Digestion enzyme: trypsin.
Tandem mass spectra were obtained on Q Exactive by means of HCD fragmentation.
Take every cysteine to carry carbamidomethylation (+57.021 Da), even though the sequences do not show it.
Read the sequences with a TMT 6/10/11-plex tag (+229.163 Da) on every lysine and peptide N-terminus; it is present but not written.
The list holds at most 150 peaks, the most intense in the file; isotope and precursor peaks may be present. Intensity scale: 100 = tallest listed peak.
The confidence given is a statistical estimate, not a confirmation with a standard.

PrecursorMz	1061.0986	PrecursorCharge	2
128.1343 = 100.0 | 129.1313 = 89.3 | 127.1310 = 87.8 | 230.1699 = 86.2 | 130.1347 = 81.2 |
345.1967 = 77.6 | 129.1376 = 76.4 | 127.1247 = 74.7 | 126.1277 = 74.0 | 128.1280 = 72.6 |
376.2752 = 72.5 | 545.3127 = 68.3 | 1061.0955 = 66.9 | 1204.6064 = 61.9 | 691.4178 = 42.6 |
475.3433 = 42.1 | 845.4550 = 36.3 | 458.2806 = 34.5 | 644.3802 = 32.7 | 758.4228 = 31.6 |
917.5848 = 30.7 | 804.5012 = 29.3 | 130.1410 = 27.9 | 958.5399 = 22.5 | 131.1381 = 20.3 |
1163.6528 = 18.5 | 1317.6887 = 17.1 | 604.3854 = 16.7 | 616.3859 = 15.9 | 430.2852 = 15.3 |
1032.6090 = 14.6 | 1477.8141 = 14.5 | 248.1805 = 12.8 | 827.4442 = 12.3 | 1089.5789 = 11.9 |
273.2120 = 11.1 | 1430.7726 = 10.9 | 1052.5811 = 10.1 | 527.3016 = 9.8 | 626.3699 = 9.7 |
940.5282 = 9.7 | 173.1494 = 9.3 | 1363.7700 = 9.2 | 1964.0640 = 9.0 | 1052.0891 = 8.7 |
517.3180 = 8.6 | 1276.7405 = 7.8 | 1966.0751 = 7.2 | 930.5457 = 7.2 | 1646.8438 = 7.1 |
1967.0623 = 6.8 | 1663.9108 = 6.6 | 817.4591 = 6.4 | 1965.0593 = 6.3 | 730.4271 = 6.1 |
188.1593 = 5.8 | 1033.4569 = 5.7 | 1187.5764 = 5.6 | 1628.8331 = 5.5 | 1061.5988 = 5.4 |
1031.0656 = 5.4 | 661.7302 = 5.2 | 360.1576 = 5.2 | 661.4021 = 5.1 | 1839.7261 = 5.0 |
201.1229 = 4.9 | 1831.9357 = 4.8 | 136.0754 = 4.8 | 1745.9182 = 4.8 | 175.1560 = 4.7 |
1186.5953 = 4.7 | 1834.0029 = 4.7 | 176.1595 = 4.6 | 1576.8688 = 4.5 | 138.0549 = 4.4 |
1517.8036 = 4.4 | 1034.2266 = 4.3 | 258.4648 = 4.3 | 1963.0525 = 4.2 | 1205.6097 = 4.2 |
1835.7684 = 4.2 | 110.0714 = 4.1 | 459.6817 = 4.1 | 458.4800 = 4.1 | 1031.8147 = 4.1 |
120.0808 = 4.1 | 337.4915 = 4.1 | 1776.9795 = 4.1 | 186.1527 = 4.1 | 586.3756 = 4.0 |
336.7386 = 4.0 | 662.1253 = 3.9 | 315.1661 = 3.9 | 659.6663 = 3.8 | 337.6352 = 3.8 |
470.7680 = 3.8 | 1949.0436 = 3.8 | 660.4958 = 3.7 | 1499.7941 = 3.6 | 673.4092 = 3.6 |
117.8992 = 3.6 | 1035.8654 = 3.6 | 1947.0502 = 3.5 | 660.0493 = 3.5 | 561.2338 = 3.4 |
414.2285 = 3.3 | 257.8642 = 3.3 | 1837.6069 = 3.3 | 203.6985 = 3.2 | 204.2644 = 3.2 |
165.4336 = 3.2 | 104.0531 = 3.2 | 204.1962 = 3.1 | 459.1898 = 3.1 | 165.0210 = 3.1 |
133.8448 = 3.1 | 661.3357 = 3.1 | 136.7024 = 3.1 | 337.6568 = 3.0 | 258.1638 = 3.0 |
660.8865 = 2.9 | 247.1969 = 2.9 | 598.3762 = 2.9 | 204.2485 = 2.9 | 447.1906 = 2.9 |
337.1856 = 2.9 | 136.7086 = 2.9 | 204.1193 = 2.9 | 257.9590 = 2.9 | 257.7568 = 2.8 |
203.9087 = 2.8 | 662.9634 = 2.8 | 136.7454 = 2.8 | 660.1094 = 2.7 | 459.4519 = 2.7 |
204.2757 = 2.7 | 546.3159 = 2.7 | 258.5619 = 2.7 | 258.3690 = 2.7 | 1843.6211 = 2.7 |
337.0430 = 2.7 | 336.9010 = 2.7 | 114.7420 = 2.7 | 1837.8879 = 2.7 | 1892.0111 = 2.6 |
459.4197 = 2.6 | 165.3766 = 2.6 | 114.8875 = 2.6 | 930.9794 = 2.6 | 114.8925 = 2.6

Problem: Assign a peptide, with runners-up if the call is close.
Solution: DLSVNSLMDILSEVK
Conf.: almost certain, 99%
Close rivals: none close

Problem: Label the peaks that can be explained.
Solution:
y1 376.2752
y2 475.3433
y3 604.3854
y4 691.4178
y5 804.5012
y6 917.5848
y7 1032.6090
y8 1163.6528
y9 1276.7405
y10 1363.7700
y11 1477.8141
y12 1576.8688
y13 1663.9108
y14 1776.9795
b1 345.1967
b2 458.2806
b3 545.3127
b4 644.3802
b5 758.4228
b6 845.4550
b7 958.5399
b8 1089.5789
b9 1204.6064
b10 1317.6887
b11 1430.7726
b12 1517.8036
b13 1646.8438
b14 1745.9182
y3-H2O 586.3756
y4-H2O 673.4092
b3-H2O 527.3016
b4-H2O 626.3699
b6-H2O 827.4442
b7-H2O 940.5282
b9-H2O 1186.5953
b9-NH3 1187.5764
b12-H2O 1499.7941
b13-H2O 1628.8331
a2 430.2852
a3 517.3180
a4 616.3859
a5 730.4271
a6 817.4591
a7 930.5457
precursor-H2O++ 1052.0891
precursor++ 1061.0955
internal LS 201.1229
internal NSL 315.1661
internal LMD 360.1576
internal SLMD 447.1906
imm. M 104.0531
cleaved tag 230.1699
reporter ion 126.1277
reporter ion 127.1247
reporter ion 127.1310
reporter ion 128.1280
reporter ion 128.1343
reporter ion 129.1313
reporter ion 129.1376
reporter ion 130.1347
reporter ion 130.1410
reporter ion 131.1381
b3 isotope 546.3159
precursor++ isotope 1061.5988
b9 isotope 1205.6097

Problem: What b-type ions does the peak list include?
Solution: b1, b2, b3, b4, b5, b6, b7, b8, b9, b10, b11, b12, b13 and b14.

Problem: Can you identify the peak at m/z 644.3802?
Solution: The peak at m/z 644.3802 is b4: the first 4 residues (DLSV), charge 1+.